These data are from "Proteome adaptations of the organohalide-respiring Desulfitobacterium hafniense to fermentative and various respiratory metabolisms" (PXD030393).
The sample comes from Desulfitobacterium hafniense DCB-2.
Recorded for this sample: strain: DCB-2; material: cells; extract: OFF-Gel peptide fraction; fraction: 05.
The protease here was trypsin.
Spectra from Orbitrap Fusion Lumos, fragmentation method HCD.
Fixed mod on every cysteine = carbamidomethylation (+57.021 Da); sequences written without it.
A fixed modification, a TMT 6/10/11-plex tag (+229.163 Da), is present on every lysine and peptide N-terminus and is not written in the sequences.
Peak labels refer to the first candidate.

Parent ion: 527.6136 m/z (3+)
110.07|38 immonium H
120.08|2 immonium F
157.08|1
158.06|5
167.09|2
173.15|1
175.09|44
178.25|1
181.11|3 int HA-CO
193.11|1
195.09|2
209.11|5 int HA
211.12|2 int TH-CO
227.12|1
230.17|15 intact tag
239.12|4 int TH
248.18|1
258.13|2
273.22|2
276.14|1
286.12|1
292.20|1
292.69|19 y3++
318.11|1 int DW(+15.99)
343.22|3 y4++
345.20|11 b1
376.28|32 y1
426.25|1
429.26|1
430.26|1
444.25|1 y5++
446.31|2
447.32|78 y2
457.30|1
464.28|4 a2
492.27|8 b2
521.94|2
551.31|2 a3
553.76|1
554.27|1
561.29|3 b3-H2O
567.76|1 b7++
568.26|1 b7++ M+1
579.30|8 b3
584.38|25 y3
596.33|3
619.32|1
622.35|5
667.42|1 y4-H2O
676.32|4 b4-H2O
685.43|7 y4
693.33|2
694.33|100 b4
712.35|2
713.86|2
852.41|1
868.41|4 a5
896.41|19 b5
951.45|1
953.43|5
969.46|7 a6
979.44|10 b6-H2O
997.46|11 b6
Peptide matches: {"DFSDW(+15.99)THAK": "probable"}
Chemical formula: C66[13C]8H107N15[15N]2O21; Error: +9.7 ppm; Explained intensity: 81%; Backbone bonds with an ion: 8 of 8; From protein: nitrite reductase (cytochrome; ammonia-forming) (Dhaf_4234, B8FUH1); Location: 229-237; Species: Desulfitobacterium hafniense; Precursor neutral mass: 1579.819 Da